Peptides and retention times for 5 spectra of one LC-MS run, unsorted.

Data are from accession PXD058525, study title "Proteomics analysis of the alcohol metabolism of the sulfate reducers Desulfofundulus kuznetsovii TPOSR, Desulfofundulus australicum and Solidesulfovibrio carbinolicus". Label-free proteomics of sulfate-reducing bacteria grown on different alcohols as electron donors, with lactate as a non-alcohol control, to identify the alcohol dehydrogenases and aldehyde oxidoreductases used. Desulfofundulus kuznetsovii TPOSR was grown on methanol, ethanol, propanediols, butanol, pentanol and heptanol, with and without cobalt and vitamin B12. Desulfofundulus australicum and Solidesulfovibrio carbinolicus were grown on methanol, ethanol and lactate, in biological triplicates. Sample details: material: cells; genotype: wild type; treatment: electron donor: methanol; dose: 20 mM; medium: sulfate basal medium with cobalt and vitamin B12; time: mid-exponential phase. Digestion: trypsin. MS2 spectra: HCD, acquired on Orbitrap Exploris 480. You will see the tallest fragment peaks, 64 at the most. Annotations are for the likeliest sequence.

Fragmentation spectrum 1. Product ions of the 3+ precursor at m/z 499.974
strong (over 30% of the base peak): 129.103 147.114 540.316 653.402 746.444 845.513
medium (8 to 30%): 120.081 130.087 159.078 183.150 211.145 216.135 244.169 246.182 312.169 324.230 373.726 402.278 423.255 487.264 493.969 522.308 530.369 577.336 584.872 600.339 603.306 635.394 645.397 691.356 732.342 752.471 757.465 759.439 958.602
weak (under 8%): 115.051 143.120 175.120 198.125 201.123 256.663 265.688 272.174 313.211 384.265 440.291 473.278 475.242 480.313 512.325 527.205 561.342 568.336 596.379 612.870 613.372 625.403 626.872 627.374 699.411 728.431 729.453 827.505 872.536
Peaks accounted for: y1 (147.114), y2 (246.182), y4 (402.278), y5 (530.369), y5++ (265.688), y6 (645.397), y7 (746.444), y7++ (373.726), y8 (845.513), y9 (958.602), y11++ (584.872), b2 (115.051), b6 (540.316), b7 (653.402), b8 (752.471), b12++ (577.336), b13++ (626.872), y1-H2O (129.103), y1-NH3 (130.087), y4-H2O (384.265), y7-H2O (728.431), y8-H2O (827.505), b4-H2O (312.169), b6-H2O (522.308), b7-H2O (635.394), a6 (512.325), a7 (625.403), parent-H2O+++ (493.969), int PL-CO (183.150), int SK-H2O (198.125), int VT (201.123), int PL (211.145), int SK (216.135), int PLI (324.230), b13++ isotope (627.374)
Ranking:
  GGSKPLIVTDKGVVK [almost certain, 99%]
tR = 18.5 min

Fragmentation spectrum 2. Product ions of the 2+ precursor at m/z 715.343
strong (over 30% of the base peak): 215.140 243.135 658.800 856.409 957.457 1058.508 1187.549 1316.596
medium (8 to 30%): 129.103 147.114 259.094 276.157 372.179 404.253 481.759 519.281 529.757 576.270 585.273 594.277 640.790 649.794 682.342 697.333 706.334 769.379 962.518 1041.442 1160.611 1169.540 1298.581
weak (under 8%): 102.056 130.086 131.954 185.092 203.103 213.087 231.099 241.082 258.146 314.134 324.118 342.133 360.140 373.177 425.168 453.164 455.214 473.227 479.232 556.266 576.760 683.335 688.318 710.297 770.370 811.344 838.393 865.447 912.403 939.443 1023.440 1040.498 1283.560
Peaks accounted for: y1 (147.114), y2 (276.157), y3 (404.253), y4 (519.281), y5 (682.342), y6 (769.379), y7 (856.409), y8 (957.457), y8++ (479.232), y9 (1058.508), y9++ (529.757), y10 (1187.549), y10++ (594.277), y11 (1316.596), y11++ (658.800), b2 (243.135), b3 (372.179), b4 (473.227), b11 (1283.560), y1-H2O (129.103), y1-NH3 (130.086), y2-H2O (258.146), y7-H2O (838.393), y8-H2O (939.443), y9-H2O (1040.498), y10-H2O (1169.540), y10-H2O++ (585.273), y11-H2O (1298.581), y11-H2O++ (649.794), b4-H2O (455.214), b5-H2O (556.266), a2 (215.140), parent-H2O++ (706.334), int TT-H2O (185.092), int TT (203.103), int ET-H2O (213.087), int ET (231.099), int EE-H2O (241.082), int EE (259.094), int EET-H2O (342.133), int EET (360.140), int SSYD (453.164), Imm-E (102.056)
Ranking:
  IEETTSSYDKEK [almost certain, 99%]
tR = 11.2 min

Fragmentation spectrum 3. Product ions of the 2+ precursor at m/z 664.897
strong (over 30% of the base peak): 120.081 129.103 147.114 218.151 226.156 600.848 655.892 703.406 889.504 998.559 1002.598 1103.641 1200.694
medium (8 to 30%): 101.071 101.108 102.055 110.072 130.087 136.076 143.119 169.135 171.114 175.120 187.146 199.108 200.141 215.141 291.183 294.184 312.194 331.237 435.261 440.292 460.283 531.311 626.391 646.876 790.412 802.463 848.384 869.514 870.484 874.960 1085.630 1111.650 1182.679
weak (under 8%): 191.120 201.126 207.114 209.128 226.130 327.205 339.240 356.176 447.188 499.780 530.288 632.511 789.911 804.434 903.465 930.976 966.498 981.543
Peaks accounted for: y1 (147.114), y2 (218.151), y3 (331.237), y4 (460.283), y5 (531.311), y7 (703.406), y8 (802.463), y9 (889.504), y10 (1002.598), y11 (1103.641), y12 (1200.694), y12++ (600.848), b2 (226.156), b3 (327.205), b4 (440.292), b6 (626.391), b9 (869.514), b9++ (435.261), b10 (998.559), b10++ (499.780), b11 (1111.650), b12 (1182.679), y1-H2O (129.103), y1-NH3 (130.087), y2-H2O (200.141), y2-NH3 (201.126), y11-H2O (1085.630), b2-NH3 (209.128), b10-NH3 (981.543), a1 (101.108), parent-H2O++ (655.892), int PT-CO (171.114), int TL-CO (187.146), int PT (199.108), int TL (215.141), int PTL-H2O (294.184), int PTL (312.194), Imm-E (102.055)
Ranking:
  KPTLSVTAAELAK [almost certain, 99%]
tR = 29.8 min

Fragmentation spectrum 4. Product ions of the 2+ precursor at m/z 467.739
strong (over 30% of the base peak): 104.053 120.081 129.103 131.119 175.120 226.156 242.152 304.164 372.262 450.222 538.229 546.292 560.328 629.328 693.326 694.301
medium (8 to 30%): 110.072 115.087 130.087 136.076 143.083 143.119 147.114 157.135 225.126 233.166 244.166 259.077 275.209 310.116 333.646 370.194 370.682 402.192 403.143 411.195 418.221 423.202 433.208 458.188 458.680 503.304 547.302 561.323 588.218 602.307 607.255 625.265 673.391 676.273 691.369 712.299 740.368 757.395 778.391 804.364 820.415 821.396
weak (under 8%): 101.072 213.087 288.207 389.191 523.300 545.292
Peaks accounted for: y1 (175.120), y2 (304.164), y3 (433.208), y4 (546.292), y5 (693.326), y6 (821.396), y6++ (411.195), b2 (242.152), b3 (389.191), y5-CH4SO (629.328), y6-CH4SO (757.395), y6-NH3 (804.364), y6-H2O++ (402.192), b2-NH3 (225.126), Imm-Q (101.072), Imm-M (104.053)
Ranking:
  LQM[+15.9949]LEER [almost certain, 99%]
tR = 13.2 min

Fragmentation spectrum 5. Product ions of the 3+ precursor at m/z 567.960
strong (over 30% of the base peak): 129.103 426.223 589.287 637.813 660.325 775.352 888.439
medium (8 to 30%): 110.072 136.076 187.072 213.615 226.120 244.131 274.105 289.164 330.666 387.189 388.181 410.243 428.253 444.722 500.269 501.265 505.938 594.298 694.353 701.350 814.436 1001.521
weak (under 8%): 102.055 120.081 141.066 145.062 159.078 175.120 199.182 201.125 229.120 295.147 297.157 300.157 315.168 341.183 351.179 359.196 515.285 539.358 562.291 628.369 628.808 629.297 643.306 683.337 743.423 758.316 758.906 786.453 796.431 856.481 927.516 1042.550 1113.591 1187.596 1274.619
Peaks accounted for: y1 (175.120), y2 (289.164), y3 (426.223), y3++ (213.615), y4 (589.287), y4++ (295.147), y5 (660.325), y5++ (330.666), y6 (775.352), y6++ (388.181), y7 (888.439), y7++ (444.722), y8 (1001.521), y8++ (501.265), y10 (1187.596), y10++ (594.298), y11 (1274.619), y11++ (637.813), y12++ (694.353), y13+++ (505.938), b2 (187.072), b3 (315.168), b4 (428.253), b5 (515.285), b7 (701.350), b7++ (351.179), b8 (814.436), b9 (927.516), b10 (1042.550), b11 (1113.591), y11-H2O++ (628.808), y11-NH3++ (629.297), b3-H2O (297.157), b4-H2O (410.243), b7-H2O (683.337), b8-H2O (796.431), a2 (159.078), int SG (145.062), int LS (201.125), int LD (229.120), int DK (244.131), int SGE (274.105), int GEL (300.157), int LSGE (387.189), Imm-E (102.055), Imm-H (110.072), Imm-Y (136.076)
Ranking:
  ADKLSGELLDAYHNR [almost certain, 99%]
tR = 31.1 min